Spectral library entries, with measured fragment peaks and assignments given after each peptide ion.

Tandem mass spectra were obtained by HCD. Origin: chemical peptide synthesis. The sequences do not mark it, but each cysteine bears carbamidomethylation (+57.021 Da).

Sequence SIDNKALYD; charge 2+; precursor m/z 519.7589
    120.081	6
    129.103	2
    134.045	13 y1
    136.076	26 immonium Y
    173.129	100 a2
    201.123	37 b2
    207.113	2
    228.134	1
    235.108	3
    249.160	1 LY-CO internal
    253.118	4
    277.155	1 LY internal
    280.082	1
    297.108	30 y2
    316.151	4 b3
    348.192	1 ALY internal
    357.711	2
    358.173	2 DNK internal
    365.146	1
    371.709	2 b7++
    374.150	4
    410.193	1 y3
    411.198	1
    417.665	2
    427.266	1 NKAL internal
    429.210	4 DNKA internal
    430.188	1
    430.729	3
    439.243	9
    444.728	2 b8-NH3++
    452.730	3
    453.238	5 b8++
    459.202	2
    466.728	2
    476.243	3 y8++
    476.287	1 KALY internal
    482.196	3
    491.200	19
    510.754	2 prec-H2O++
    542.294	11
    558.290	2 b5
    585.262	4
    609.325	3 y5
    611.316	1 b6-H2O
    619.234	2
    629.326	6 b6
    677.361	2
    688.328	1
    705.357	12 y6-H2O
    714.414	2 a7
    723.367	10 y6
    725.385	5 b7-NH3
    730.266	1
    742.410	40 b7
    747.294	3
    785.379	3
    792.390	3
    820.382	3 y7-H2O
    821.374	3 y7-NH3
    834.325	3
    838.395	96 y7
    888.447	1 b8-NH3
    905.473	9 b8
    932.451	1
Match probability: 0.99